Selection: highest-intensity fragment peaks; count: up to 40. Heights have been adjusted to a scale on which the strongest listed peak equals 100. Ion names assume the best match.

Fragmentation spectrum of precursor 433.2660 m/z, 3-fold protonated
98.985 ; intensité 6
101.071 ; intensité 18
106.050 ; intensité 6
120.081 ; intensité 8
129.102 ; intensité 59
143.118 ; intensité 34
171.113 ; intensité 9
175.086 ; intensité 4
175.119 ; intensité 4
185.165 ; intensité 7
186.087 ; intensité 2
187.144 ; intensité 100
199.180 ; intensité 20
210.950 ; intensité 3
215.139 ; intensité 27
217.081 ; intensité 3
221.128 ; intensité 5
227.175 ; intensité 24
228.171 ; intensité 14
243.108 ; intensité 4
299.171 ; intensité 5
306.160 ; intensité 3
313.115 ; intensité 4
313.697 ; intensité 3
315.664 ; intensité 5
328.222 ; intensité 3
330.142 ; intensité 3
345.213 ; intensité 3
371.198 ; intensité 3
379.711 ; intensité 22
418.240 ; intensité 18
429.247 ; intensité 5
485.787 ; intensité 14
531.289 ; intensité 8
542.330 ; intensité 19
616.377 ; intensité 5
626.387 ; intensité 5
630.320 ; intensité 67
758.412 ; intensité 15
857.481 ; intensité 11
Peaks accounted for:
m/z 175.119: y(1) +R
m/z 418.240: y(4) +GVS
m/z 630.320: y(6) +PD
m/z 315.664: y(6)++
m/z 758.412: y(7) +K
m/z 379.711: y(7)++
m/z 857.481: y(8) +V
m/z 429.247: y(8)++
m/z 485.787: y(9)++ +L
m/z 542.330: y(10)++ +I
m/z 215.139: b(2) +TL
m/z 328.222: b(3) +I
m/z 371.198: y(7)-NH3++
m/z 187.144: a(2)
m/z 199.180: internal LI-CO
m/z 227.175: internal LI
m/z 228.171: internal VK
Putative IDs: {"TLILVKPDGVSR": "99%"}
Modified residues: none
Intensity explained: 64%
Neutral mass: 1296.776 Da
Order taken from the database: T1-L2, P7-D8, G9-S11

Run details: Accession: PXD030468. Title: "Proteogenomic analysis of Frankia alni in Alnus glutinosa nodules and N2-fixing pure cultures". The biological material was derived from Frankia alni. Conditions of this sample: strain: ACN14a. The peptides result from digestion with trypsin. MS instrument: Q Exactive HF.